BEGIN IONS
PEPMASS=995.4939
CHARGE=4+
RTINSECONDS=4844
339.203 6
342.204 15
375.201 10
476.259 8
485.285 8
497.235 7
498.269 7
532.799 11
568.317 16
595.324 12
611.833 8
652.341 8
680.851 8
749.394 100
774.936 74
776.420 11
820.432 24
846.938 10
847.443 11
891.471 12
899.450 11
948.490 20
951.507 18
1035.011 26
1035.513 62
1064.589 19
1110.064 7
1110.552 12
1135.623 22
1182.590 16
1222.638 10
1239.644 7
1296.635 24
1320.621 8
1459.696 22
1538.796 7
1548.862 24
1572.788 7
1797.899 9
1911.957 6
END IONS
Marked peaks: 498.269 y4+ | 595.324 y5+ | 652.341 y6+ | 749.394 y7+ | 375.201 y7++ | 820.432 y8+ | 891.471 y9+ | 948.490 y10+ | 1035.513 y11+ | 1182.590 y12+ | 1296.635 y13+ | 1459.696 y14+ | 1572.788 y15+ | 1797.899 y17+ | 899.450 y17++ | 1035.011 y20++ | 951.507 b8+ | 476.259 b8++ | 1064.589 b9+ | 532.799 b9++ | 1135.623 b10+ | 568.317 b10++ | 611.833 b11++ | 1538.796 b15+ | 846.938 b17-H2O++ | 339.203 int(PQL) | 497.235 int(PSSPQ) | 847.443 b17-H2O++ iso1
Leading candidate: HLPTQFNLLASSSAATAAEPSSPQLYNFSGAAPGPPPER (99%)
Modified residues: none
Formula: C177H268N48O57
Theoretical neutral mass: 3977.9548 Da
Mass error: -2.1 ppm
Matched intensity: 73%
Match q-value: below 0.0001
Protein: Proline-rich protein 12 (Prr12, E9PYL2)
Protein positions: 240-278
Organism: Mus musculus

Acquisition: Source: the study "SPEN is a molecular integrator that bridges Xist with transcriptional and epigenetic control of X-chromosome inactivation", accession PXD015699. Organism(s): Mus musculus. Recorded for this sample: material: nuclear extract; extract: GFP-trap immunoprecipitate. Protease used: trypsin. The spectra come from Q Exactive HF-X, and fragmentation was by HCD.